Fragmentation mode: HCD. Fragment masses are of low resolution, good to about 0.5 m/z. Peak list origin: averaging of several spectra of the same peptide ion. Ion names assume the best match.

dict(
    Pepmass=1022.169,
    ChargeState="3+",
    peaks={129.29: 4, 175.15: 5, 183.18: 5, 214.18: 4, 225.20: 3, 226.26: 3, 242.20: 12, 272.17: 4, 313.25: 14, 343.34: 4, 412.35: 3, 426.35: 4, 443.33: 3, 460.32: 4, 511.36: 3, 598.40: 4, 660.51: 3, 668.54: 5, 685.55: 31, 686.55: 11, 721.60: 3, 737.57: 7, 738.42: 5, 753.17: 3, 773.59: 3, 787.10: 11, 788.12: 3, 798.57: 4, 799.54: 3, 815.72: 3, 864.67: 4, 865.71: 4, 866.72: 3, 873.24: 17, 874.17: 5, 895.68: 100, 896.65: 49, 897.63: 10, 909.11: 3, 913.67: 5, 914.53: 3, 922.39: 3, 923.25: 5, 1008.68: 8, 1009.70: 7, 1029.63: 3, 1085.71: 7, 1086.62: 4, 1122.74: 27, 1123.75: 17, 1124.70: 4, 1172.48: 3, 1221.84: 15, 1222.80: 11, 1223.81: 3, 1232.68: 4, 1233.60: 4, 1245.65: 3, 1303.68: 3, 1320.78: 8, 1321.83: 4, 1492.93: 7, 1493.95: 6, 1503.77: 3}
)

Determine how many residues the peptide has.
The peptide is 27 residues long.

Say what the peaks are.
175.15 = y1 +R; 460.32 = y3 +WV; 685.55 = y5 +PQ; 343.34 = y5²⁺; 798.57 = y6 +I; 895.68 = y7 +P; 1008.68 = y8 +I; 1122.74 = y9 +N; 1221.84 = y10 +V; 1320.78 = y11 +V; 1492.93 = y13 +GD; 242.20 = b2 +LQ; 313.25 = b3 +A; 426.35 = b4 +I; 660.51 = b6 +M(+15.99)S; 1245.65 = b10; 737.57 = b13²⁺ +GGN; 787.10 = b14²⁺ +V; 922.39 = b17²⁺ +GDV; 443.33 = y3-NH3; 225.20 = b2-NH3; 873.24 = b16²⁺ or y16-H2O²⁺; 686.55 = y5 isotope; 896.65 = y7 isotope; 1123.75 = y9 isotope; 1222.80 = y10 isotope; 1321.83 = y11 isotope; 1493.95 = y13 isotope

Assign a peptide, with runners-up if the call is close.
- LQAIM(+15.99)SC(+57.02)HQC(+57.02)GGNVGDVVNIPIPQWVR	99%

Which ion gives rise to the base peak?
The peak at m/z 895.68 is y7: the last 7 residues (PIPQWVR), charge 1+.

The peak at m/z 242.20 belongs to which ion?
The peak at m/z 242.20 belongs to b2, i.e. the first 2 residues (LQ), charge 1+.

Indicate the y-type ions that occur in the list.
y1, y3, y5, y6, y7, y8, y9, y10, y11 and y13.